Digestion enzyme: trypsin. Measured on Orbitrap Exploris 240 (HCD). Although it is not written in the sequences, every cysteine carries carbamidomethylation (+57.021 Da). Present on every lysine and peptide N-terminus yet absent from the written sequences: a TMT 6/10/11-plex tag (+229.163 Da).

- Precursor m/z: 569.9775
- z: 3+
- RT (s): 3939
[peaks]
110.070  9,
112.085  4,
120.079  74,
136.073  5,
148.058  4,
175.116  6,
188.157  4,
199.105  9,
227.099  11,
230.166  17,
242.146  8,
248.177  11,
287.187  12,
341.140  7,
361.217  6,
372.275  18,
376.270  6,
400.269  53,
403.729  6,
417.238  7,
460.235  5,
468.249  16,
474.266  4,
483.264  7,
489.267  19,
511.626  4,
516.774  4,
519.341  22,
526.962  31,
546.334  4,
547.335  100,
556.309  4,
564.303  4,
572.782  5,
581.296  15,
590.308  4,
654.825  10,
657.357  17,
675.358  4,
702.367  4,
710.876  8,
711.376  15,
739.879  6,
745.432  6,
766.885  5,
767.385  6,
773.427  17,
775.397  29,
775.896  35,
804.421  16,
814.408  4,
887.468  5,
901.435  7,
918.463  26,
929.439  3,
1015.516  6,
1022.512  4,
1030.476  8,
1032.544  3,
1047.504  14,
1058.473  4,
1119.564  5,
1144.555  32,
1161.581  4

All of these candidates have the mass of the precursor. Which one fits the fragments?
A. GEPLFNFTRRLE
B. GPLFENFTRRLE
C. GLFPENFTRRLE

Selected: C, GLFPENFTRRLE. Totals of matched b and y ions: 7 for A, 7 for B and 11 for C.

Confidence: firm, 99%
Assignments:
547.34: b3
120.08: imm F
400.27: b2
1144.56: y9-NH3
918.46: y7-NH3
519.34: a3
372.28: a2
230.17: whole tag
773.43: b5
657.36: y5-NH3
468.25: y7(2+)
804.42: y6-NH3
711.38: y11(2+)
581.30: y9(2+)
1047.50: y8-NH3
287.19: b1
227.10: internal-PE
654.83: y10(2+)
199.11: internal-PE-CO
341.14: internal-PEN
417.24: y3
745.43: a5
887.47: b6
572.78: y9-NH3(2+)
556.31: y4-NH3
564.30: precursor-NH3(3+)
148.06: y1
1161.58: y9
112.09: imm R-NH3
702.37: y11-H2O(2+)